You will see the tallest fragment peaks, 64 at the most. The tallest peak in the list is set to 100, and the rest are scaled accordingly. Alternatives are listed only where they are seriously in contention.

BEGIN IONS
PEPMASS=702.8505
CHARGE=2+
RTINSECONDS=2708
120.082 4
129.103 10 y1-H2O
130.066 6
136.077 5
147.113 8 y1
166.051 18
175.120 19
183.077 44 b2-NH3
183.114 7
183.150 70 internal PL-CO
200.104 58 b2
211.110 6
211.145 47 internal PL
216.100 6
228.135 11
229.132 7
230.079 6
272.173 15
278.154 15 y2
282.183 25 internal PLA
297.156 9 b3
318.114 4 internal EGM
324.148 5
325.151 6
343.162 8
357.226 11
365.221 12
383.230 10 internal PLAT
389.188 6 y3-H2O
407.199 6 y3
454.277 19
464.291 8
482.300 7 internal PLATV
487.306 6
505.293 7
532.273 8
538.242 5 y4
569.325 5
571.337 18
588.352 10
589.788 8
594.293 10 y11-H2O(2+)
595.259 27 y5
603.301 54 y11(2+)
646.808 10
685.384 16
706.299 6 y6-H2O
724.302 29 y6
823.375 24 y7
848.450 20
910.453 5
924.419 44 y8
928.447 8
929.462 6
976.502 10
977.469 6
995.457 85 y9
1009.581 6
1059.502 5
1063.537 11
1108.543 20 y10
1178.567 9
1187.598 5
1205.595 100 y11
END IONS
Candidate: AQPLATVEGMEMK
Reliability: very strong
Theoretical neutral mass: 1403.6789 Da; Error: +5.4 ppm; Intensity explained: 67%; Protein: Inositol polyphosphate 5-phosphatase OCRL (OCRL, Q01968); Residues: 9-21

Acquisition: The sample analysed here came from Homo sapiens. Fragmentation: HCD.